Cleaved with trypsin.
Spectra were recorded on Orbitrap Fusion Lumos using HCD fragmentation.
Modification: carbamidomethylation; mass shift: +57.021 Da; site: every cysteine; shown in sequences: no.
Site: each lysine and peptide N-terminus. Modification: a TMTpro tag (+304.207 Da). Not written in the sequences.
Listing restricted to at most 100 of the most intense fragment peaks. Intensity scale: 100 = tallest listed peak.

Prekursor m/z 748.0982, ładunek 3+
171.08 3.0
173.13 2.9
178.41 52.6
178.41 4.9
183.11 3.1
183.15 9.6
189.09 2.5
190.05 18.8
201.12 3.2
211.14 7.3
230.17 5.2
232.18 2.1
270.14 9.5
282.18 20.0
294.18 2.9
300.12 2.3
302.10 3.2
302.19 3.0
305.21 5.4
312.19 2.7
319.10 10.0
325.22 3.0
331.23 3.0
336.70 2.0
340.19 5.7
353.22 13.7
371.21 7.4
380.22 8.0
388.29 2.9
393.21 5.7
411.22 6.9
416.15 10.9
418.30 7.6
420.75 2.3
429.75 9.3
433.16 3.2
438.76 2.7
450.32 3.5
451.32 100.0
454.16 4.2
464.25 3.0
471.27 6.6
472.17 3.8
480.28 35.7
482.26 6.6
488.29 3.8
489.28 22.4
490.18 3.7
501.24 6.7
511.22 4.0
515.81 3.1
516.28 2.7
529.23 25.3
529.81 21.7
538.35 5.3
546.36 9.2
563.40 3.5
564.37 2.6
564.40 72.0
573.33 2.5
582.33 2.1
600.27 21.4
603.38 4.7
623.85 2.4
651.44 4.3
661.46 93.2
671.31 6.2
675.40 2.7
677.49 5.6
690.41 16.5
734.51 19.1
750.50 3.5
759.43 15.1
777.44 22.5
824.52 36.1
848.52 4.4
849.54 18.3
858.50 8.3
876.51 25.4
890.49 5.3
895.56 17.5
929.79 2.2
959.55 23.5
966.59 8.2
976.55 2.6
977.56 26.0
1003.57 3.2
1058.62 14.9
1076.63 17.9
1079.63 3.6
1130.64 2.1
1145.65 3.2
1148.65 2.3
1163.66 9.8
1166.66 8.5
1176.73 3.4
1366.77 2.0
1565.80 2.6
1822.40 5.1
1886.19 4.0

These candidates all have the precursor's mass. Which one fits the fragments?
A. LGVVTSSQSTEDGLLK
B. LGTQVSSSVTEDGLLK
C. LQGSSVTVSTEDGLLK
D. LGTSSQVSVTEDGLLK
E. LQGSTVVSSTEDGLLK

(C)

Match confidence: very high, 99%
Assigned peaks: y1 451.32; y2 564.40; b7 977.56; b6 876.51; b7-H2O 959.55; b5 777.44; y4 734.51; y5 849.54; b8 1076.63; b4 690.41; b5-H2O 759.43; b8-H2O 1058.62; b9 1163.66; b2 546.36; y8 1166.66; b6-H2O 858.50; b1 418.30; y3 677.49; tag ion 305.21; b3 603.38; a6 848.52; y7 1079.63; b9-H2O 1145.65; STED internal 433.16; EDG internal 302.10; b13 1565.80; y8-H2O 1148.65; y10 1366.77